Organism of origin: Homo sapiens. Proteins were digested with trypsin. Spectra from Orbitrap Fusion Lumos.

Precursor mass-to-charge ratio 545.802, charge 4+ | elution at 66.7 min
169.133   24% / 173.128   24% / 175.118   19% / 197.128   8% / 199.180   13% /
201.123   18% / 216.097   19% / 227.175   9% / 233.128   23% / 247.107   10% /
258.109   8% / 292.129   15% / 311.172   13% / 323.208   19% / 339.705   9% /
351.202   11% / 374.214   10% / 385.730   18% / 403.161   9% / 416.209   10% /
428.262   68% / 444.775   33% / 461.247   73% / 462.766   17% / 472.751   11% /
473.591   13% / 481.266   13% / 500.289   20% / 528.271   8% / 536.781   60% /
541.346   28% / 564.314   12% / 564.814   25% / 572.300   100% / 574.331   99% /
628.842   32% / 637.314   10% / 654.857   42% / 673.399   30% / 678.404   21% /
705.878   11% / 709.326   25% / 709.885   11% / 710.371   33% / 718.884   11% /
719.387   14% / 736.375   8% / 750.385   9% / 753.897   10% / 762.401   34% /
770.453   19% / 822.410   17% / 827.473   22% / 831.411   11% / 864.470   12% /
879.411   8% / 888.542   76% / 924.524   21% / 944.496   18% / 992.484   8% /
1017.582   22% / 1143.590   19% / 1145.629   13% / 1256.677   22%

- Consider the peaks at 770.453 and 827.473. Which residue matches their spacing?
  The residue matching the gap of 57.020 is glycine (G), residue mass 57.021.

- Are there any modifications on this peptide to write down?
  No reportable modification.

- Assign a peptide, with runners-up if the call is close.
  LSLHHNELQALPGPVLSQAR
Match probability: 0.99

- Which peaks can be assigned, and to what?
  175.118 is y1; 374.214 is y3; 461.247 is y4; 574.331 is y5; 673.399 is y6; 770.453 is y7; 385.730 is y7++; 827.473 is y8; 924.524 is y9; 462.766 is y9++; 201.123 is b2; 831.411 is b7; 416.209 is b7++; 944.496 is b8; 472.751 is b8++; 536.781 is b9++; 1143.590 is b10; 572.300 is b10++; 1256.677 is b11; 628.842 is b11++; 705.878 is b13++; 528.271 is b9-NH3++; 173.128 is a2; 169.133 is internal PV-CO; 197.128 is internal PV; 216.097 is internal SQ; 351.202 is internal PGPV
Likely also present: LSQYQEPLHLPGVR (3+, m/z 546.30): 428.262 is y4; 541.346 is y5; 678.404 is y6; 888.542 is y8; 1017.582 is y9